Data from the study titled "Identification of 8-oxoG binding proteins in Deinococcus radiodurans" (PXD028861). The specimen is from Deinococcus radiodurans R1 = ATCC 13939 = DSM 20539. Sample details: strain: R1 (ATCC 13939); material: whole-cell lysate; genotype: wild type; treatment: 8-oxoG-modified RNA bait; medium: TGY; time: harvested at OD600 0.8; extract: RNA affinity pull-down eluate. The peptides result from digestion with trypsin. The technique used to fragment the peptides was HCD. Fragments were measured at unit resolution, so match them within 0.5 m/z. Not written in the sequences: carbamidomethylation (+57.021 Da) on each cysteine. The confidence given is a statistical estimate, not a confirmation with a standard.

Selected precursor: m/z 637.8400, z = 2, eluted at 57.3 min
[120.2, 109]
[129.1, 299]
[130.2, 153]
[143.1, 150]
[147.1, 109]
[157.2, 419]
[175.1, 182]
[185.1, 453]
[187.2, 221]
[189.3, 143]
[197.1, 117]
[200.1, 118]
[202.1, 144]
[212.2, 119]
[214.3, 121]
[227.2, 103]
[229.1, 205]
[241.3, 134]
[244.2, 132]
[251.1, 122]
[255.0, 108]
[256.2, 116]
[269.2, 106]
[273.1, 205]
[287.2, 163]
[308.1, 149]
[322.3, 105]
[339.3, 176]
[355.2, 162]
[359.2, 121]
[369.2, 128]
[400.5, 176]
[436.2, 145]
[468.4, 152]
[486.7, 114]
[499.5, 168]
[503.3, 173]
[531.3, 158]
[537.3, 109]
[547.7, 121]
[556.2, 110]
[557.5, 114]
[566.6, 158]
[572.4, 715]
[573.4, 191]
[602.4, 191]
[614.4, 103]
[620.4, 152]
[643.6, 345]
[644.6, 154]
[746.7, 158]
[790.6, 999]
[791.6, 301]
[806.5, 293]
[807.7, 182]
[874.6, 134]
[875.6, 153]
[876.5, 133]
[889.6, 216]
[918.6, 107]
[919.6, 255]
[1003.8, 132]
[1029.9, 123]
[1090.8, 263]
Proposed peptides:
1. ALSNVFAPQEAK 0.99
PTMs: none
Molecular formula: C57H91N15O18
Precursor mass error: -0.9 ppm
Explained intensity: 43%
Bonds covered: 8 of 11
Protein: Chromosomal replication initiator protein DnaA (dnaA, Q9RYE7)
Residues: 353-364
Observed mass: 1273.665 Da
Residues the ladder does not order: P8-A11
Identified fragments: immonium F = 120.2 | y1 = 147.1 | a2 = 157.2 | b2 = 185.1 | a3 = 244.2 | y6++ = 322.3 | b4-NH3 = 369.2 | b5-NH3 = 468.4 | y5 = 572.4 | y5 isotope = 573.4 | y11++ = 602.4 | b6-H2O = 614.4 | y6 = 643.6 | y6 isotope = 644.6 | y7 = 790.6 | y7 isotope = 791.6 | y8 = 889.6 | y9 = 1003.8 | y10 = 1090.8